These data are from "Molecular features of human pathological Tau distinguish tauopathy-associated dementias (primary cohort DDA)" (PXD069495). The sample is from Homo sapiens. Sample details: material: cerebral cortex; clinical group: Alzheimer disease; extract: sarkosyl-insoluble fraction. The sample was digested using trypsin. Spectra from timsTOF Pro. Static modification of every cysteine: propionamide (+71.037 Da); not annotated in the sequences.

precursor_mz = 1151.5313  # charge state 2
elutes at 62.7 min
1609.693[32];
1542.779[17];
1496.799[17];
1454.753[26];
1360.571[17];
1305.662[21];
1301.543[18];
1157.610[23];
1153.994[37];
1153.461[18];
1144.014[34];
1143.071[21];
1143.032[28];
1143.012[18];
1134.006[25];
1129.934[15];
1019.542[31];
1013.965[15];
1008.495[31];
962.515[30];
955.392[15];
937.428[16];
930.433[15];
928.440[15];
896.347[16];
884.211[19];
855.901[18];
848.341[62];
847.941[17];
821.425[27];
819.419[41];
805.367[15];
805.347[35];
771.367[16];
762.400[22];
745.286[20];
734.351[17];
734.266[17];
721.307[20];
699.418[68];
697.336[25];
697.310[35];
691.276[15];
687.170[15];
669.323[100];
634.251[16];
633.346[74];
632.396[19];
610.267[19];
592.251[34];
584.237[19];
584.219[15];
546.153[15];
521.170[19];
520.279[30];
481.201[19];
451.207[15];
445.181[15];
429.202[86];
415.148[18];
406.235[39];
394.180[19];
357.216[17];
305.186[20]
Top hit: DEAIYECTATNSLGEINTSAK isolated at M+1 [55%]; else DEAIYECTATN(deam)SLGEINTSAK [25%]
A deamidated peptide is hard to tell from a heavier isotope of the unmodified one.
Precursor neutral mass: 2301.048 Da (M+1 peak)
Fragment matches (top candidate): b(4) at 429.202, y(6) at 633.346, y(8) at 819.419, y(4) at 406.235, b(5) at 592.251, y(10) at 1019.542, y(5) at 520.279, y(7) at 762.400, y(13) at 1305.662, y(3) at 305.186, b(6) at 721.307, y(17)-NH3^2 at 928.440